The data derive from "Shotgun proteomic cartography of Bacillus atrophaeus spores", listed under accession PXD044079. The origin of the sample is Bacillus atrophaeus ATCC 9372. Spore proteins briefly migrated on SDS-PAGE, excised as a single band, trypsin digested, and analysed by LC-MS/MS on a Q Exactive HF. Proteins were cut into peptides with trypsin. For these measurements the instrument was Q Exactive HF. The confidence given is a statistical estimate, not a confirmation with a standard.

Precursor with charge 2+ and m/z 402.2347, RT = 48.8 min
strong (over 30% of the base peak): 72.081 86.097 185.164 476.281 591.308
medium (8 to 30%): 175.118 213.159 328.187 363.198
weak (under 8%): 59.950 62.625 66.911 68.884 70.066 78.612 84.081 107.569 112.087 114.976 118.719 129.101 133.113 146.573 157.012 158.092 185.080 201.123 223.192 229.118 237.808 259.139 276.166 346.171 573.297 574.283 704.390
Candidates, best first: {"VLDISTR": "99%"}
Mods: none
Monoisotopic mass: 802.4549 Da
Mass error: -0.0 ppm
Source protein: Leucine dehydrogenase (BATR1942_10345, A0ABM5LYN3)
Position in protein: 320-326
Measured neutral mass: 802.455 Da
Stretches of unproven order: none
Assigned peaks: imm. V = 72.081; imm. L/I = 86.097; imm. R-NH3 = 112.087; y1-NH3 = 158.092; y1 = 175.118; a2 = 185.164; int. IS = 201.123; b2 = 213.159; int. LD = 229.118; y2-NH3 = 259.139; y2 = 276.166; b3 = 328.187; y3-NH3 = 346.171; y3 = 363.198; y4 = 476.281; y5-H2O = 573.297; y5-NH3 = 574.283; y5 = 591.308; y6 = 704.390